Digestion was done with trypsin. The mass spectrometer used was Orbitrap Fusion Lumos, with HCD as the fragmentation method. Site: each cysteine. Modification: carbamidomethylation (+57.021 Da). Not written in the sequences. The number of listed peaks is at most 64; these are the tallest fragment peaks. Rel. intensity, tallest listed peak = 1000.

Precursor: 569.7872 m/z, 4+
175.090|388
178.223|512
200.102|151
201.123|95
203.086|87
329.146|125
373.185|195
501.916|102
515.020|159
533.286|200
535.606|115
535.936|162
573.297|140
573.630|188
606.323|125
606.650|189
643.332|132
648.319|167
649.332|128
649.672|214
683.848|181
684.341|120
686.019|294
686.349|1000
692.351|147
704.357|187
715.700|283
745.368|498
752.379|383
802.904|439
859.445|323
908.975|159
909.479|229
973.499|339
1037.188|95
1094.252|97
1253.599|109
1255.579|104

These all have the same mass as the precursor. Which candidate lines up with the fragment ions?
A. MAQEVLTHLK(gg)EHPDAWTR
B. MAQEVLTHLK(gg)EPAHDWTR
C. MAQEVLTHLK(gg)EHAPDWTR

Best fit: A
Count the b and y ions that match: 18 for A, 14 for B and 16 for C.

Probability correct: 0.99
Matched peaks: 533.286 = y4+; 648.319 = y5+; 745.368 = y6+; 373.185 = y6++; 1253.599 = y9+; 683.848 = y10++; 752.379 = y11++; 501.916 = y11+++; 802.904 = y12++; 535.606 = y12+++; 859.445 = y13++; 573.297 = y13+++; 908.975 = y14++; 606.323 = y14+++; 973.499 = y15++; 649.332 = y15+++; 715.700 = y17+++; 203.086 = b2+; 175.090 = a2+; 200.102 = int AQ; 329.146 = int AQE; 535.936 = y12+++ isotope; 573.630 = y13+++ isotope; 649.672 = y15+++ isotope; 909.479 = y14++ isotope